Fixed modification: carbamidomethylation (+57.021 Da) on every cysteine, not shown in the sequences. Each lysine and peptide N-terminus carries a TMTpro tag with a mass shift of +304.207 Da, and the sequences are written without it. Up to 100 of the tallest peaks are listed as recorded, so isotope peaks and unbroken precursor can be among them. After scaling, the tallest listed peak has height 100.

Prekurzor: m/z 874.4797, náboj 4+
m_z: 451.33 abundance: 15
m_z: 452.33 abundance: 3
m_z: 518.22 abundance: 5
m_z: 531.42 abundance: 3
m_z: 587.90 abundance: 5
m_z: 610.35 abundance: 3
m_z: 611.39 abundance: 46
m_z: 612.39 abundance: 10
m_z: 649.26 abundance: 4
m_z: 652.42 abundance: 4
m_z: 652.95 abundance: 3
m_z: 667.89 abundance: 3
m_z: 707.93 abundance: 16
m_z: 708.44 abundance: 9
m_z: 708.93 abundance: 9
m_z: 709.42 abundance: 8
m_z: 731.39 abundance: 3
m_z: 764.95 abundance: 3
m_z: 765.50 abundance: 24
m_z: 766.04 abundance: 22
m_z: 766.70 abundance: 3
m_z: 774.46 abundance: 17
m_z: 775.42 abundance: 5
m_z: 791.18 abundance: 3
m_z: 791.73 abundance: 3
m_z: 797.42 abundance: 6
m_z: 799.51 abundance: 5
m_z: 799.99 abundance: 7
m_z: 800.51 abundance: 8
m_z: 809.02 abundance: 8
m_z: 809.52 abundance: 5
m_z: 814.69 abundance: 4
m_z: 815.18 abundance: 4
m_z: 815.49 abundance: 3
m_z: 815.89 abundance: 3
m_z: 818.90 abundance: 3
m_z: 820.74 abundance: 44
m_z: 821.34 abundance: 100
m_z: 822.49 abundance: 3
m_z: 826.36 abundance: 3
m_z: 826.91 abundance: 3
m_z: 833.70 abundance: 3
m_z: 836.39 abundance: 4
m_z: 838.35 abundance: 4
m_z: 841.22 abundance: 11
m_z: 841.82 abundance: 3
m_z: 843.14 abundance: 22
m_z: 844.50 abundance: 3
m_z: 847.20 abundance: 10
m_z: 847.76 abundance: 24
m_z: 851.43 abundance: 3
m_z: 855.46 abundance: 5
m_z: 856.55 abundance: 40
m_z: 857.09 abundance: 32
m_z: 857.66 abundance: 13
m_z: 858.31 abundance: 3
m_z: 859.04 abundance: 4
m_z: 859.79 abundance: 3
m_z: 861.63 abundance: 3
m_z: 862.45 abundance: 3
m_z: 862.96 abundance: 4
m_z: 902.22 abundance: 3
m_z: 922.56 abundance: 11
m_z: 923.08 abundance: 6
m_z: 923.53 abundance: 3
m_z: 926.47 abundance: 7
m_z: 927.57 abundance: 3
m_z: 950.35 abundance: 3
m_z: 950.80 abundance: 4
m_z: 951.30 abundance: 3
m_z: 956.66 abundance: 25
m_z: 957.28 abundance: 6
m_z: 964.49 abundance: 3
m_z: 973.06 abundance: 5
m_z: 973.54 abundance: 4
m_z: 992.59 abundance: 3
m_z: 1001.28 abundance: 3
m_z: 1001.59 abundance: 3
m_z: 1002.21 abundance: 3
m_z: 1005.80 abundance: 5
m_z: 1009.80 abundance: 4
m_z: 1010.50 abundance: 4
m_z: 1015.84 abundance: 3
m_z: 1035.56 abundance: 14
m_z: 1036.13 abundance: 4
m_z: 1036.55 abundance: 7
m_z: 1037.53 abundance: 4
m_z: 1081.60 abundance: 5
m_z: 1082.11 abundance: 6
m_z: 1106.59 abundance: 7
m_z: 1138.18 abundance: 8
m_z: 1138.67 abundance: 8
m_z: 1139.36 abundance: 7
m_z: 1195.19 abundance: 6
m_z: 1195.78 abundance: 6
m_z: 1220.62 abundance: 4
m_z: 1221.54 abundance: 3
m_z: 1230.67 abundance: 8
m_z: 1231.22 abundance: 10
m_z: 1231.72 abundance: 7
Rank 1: KNPLIEIISINTGCLNACTYCK (99%)
Mods: only the fixed ones; Calculated mass: 3493.8917 Da; Error: -0.6 ppm; Intensity explained: 20%; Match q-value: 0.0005
Fragment assignments:
451.33,y1
611.39,y2
774.46,y3
1035.56,y5
1106.59,y6
1220.62,y7
765.50,b8(2+)
922.56,b11(2+)
1138.18,b15(2+)
452.33,y1+i
612.39,y2+i
775.42,y3+i
1221.54,y7+i

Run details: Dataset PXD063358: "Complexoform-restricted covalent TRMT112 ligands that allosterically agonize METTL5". The specimen is from Homo sapiens. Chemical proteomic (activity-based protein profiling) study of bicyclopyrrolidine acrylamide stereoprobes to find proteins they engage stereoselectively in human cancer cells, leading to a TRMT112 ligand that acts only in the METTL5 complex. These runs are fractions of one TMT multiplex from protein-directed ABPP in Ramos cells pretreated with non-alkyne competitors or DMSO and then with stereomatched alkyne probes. Recorded for this sample: strain: Ramos; material: cells; extract: streptavidin enrichment of probe-labelled proteins (protein-directed ABPP); method: TMT multiplex, MS3, Orbitrap; multiplexed conditions: DMSO or competitors FWG-1A, FWG-1B, FWG-2A, FWG-2B (50 µM, 3 h) followed by alkyne probes FWG-3A, FWG-3B, FWG-4A, FWG-4B (10 µM, 1 h); fraction: 01. enzyme=trypsin. MS2 fragmentation method: CID. The fragment scans are low resolution (about ±0.5 m/z).